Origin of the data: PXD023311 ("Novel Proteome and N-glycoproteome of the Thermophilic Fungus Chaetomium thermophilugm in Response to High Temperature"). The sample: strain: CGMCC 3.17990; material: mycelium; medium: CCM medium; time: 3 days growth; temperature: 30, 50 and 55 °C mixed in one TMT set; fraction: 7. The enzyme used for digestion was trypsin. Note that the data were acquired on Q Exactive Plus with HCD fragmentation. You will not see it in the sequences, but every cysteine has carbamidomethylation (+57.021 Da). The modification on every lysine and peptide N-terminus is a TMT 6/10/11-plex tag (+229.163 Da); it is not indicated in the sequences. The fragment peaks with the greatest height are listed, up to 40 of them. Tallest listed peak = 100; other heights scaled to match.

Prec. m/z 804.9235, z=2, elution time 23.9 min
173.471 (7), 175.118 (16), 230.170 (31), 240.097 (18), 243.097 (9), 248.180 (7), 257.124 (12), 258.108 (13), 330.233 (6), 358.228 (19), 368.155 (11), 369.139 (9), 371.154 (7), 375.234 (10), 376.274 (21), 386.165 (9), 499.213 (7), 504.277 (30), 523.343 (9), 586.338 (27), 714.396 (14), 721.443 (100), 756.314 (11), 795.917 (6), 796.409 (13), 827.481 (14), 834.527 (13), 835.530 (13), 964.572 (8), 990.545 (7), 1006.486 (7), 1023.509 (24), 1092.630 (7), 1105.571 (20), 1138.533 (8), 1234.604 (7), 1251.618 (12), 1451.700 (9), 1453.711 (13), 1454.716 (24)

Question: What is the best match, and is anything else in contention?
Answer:
1) QLDQLYDESIR, probability 99%

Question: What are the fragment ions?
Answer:
175.118 → y1
230.170 → whole tag
330.233 → a1
358.228 → b1
375.234 → y3
504.277 → y4
586.338 → b3
714.396 → b4
795.917 → parent-H2O++
796.409 → parent-NH3++
827.481 → b5
990.545 → b6
1006.486 → y8-NH3
1023.509 → y8
1105.571 → b7
1138.533 → y9
1234.604 → b8
1251.618 → y10

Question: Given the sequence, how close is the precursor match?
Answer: The error is -2.1 ppm relative to the theoretical m/z of 804.9252.

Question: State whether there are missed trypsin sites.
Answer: Missed cleavages: none.

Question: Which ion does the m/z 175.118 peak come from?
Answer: m/z: 175.118 | Ion: y1 | Description: the last residue (R), charge 1+

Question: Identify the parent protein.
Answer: alpha-1,3-glucan synthase (CTHT_0020670, G0S3E0, Chaetomium thermophilum), residues 1637 to 1647.